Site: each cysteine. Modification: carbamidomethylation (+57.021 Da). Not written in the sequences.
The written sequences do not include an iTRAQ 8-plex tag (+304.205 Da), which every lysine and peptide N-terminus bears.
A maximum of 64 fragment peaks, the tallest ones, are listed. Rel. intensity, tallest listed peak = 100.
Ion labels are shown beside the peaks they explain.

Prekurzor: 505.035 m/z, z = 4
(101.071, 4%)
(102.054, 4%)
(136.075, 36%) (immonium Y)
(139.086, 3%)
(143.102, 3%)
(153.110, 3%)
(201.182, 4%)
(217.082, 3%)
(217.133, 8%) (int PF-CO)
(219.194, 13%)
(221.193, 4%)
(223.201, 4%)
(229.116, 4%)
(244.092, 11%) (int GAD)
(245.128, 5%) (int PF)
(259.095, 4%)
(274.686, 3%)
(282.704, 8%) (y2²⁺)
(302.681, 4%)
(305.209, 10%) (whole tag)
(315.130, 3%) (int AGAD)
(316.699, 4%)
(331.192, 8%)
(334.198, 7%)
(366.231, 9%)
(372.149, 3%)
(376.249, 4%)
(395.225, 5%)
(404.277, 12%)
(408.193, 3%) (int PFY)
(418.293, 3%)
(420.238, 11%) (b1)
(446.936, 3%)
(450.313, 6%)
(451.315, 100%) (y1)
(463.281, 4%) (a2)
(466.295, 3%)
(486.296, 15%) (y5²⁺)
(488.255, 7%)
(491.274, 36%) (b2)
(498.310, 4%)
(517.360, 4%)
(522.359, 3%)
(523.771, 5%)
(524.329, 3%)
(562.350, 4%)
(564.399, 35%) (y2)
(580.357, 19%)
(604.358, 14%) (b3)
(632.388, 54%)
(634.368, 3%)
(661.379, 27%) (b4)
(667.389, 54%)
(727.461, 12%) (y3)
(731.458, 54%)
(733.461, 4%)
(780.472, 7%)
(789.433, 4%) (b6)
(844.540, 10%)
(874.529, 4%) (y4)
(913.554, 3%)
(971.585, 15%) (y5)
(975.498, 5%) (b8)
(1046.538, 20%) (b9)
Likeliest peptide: DALGAGADAPFYLK
Conf.: 99%
Alternative assignments: none found
Modifications: only the fixed ones
Calculated mass: 2016.1142 Da
Explained intensity: 52%
Cleavages seen: 11 of 13
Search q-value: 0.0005
Protein match: Uncharacterized protein (PTTT1_LOCUS16553, A0A8J9TJ69)
Residues: 57-70
Precursor neutral mass: 2016.111 Da
Residues the ladder does not order: A5-G6, A7-D8

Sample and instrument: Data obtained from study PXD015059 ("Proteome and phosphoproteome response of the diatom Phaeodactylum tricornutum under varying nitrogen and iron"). Sample: Phaeodactylum tricornutum. Experimental condition: material: cells. The peptides result from digestion with trypsin. Spectrometer: LTQ Orbitrap Velos.